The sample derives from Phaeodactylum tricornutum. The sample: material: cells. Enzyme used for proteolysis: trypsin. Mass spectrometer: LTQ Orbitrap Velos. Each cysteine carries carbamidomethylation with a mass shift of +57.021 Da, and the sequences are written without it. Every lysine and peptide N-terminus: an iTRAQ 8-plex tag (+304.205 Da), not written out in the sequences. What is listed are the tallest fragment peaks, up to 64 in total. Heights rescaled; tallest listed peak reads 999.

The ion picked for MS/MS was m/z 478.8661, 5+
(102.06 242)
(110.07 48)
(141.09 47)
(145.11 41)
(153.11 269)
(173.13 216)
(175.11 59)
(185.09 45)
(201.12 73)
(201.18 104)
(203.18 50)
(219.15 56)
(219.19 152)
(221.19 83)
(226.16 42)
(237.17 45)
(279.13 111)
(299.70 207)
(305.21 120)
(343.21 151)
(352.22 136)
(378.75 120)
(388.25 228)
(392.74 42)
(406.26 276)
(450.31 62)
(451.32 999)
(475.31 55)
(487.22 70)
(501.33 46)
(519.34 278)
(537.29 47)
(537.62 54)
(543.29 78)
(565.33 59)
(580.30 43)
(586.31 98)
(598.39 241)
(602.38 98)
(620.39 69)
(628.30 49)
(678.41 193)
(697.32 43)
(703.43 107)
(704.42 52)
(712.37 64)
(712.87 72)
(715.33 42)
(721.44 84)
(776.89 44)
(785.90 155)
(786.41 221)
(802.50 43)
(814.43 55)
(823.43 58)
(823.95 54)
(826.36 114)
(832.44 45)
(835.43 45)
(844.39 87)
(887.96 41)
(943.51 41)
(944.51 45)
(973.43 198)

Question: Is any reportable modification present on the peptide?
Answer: No, there is none to report.

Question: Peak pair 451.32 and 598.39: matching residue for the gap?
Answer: Difference 147.07, in line with phenylalanine (F) (residue mass 147.07).

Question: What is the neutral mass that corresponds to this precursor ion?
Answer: 2389.294 Da = 5 × (m/z − 1.00728).

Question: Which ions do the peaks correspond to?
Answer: y1 +K 451.32 | y1 2+ 226.16 | y2 +F 598.39 | y2 2+ 299.70 | y5 +SEE 943.51 | y9 2+ 712.37 | y10 2+ +F 785.90 | y11 2+ +V 835.43 | b1 +T 406.26 | b2 +L 519.34 | b3 +T 620.39 | b4 +T 721.44 | b12 2+ 832.44 | y10-H2O 2+ 776.89 | b2-H2O 501.33 | b3-H2O 602.38 | b4-H2O 703.43 | b5-H2O 802.50 | b12-H2O 2+ 823.43 | b13-H2O 2+ 887.96 | internal TV-CO 173.13 | internal TV 201.12 | Imm-E 102.06 | Imm-H 110.07 | y9 2+ isotope 712.87 | y10 2+ isotope 786.41 | y5 isotope 944.51

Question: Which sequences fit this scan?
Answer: TLTTVFTEHLSEEFK
ID confidence: 99%

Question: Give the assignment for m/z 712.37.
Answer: At m/z 712.37 the ion is y9 2+, which denotes the last 9 residues (TEHLSEEFK), charge 2+.

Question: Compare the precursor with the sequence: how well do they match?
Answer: The theoretical value, m/z 478.8671, yields a relative error of -2.1 ppm.

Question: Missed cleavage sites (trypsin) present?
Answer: No missed sites.

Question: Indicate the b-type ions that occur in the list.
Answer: b1, b2, b3, b4 and b12.